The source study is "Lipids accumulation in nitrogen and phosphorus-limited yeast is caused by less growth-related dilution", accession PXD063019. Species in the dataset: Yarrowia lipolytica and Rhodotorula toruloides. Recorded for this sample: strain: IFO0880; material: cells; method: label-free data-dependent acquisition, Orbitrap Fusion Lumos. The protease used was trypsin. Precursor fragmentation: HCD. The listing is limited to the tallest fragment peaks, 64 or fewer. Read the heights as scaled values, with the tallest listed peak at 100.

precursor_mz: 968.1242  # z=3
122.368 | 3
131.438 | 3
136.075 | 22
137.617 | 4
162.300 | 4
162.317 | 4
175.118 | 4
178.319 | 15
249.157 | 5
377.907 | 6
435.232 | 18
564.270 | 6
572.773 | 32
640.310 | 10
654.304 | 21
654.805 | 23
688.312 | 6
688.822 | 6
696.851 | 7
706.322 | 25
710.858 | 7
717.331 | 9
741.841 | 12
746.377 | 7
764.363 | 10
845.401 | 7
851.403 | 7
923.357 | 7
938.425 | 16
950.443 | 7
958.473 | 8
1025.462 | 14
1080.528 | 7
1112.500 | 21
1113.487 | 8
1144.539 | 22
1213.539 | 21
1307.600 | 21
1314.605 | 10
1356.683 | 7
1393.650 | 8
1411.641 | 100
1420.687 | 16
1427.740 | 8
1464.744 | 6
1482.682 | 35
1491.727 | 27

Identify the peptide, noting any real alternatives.
M(ox)RLGAGDQLGEYIAPTTSSSSGNSAPYR 0.99

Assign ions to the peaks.
- 175.118: y1
- 435.232: y3
- 764.363: y7
- 851.403: y8
- 938.425: y9
- 1025.462: y10
- 1112.500: y11
- 1213.539: y12
- 1314.605: y13
- 1411.641: y14
- 706.322: y14²⁺
- 1482.682: y15
- 741.841: y15²⁺
- 717.331: b7
- 845.401: b8
- 958.473: b9
- 1144.539: b11
- 572.773: b11²⁺
- 1307.600: b12
- 654.304: b12²⁺
- 1420.687: b13
- 710.858: b13²⁺
- 1491.727: b14
- 746.377: b14²⁺
- 1393.650: y14-H2O
- 564.270: b11-NH3²⁺
- 1356.683: b13-CH4SO
- 136.075: immonium Y
- 654.805: b12²⁺ M+1